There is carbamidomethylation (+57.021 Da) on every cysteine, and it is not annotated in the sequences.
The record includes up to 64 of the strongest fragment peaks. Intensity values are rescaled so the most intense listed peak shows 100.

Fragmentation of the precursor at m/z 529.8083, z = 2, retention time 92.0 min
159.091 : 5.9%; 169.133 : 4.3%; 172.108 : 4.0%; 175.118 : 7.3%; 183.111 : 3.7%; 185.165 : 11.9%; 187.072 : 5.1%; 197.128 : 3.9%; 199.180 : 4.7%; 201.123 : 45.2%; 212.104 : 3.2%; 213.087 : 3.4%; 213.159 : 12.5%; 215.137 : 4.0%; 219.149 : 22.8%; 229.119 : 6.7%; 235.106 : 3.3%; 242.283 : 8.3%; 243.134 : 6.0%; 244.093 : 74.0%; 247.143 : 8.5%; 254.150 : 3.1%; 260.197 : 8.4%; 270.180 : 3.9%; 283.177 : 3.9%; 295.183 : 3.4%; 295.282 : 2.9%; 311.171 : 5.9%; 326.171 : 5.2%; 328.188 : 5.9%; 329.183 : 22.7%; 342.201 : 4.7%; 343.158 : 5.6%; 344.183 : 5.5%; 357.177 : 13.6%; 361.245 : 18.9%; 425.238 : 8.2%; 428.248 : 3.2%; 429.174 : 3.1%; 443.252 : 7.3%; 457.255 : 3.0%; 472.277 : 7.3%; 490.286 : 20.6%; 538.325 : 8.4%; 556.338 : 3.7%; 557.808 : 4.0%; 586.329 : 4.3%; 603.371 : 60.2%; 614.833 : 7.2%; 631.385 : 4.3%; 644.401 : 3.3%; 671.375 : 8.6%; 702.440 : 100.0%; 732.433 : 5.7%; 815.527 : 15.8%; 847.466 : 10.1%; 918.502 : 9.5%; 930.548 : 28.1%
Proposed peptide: GADIVIETLK 0.75; GADLVIETLK 0.25
Leucine and isoleucine cannot be told apart here.
Interpreted peaks, taking the likeliest candidate: y2 = 260.197, y3 = 361.245, y4 = 490.286, y5 = 603.371, y6 = 702.440, y7 = 815.527, y8 = 930.548, b3 = 244.093, b4 = 357.177, y4-H2O = 472.277, a4 = 329.183, int. IV-CO = 185.165, int. AD = 187.072, int. TL-H2O = 197.128, int. DI-CO = 201.123, int. IV = 213.159, int. TL = 215.137, int. DI = 229.119, int. IE = 243.134, int. IET-H2O = 326.171, int. DIV = 328.188, int. VIE = 342.201, int. IET = 344.183, int. VIET = 443.252
Likely co-fragmented peptide: FVIGGPVADTGLTGRK [z=3] - b2 = 247.143, y6 = 631.385, y7 = 732.433, y8 = 847.466, y9 = 918.502

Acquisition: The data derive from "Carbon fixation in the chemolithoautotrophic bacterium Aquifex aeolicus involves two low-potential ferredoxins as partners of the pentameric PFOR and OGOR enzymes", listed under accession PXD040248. The material is from Aquifex aeolicus. Recorded for this sample: strain: VF5; material: cells; medium: SME mineral medium with H2/CO2 and thiosulfate; time: late exponential phase; extract: soluble fraction. Proteins were proteolysed with trypsin. Acquisition: HCD on Q Exactive.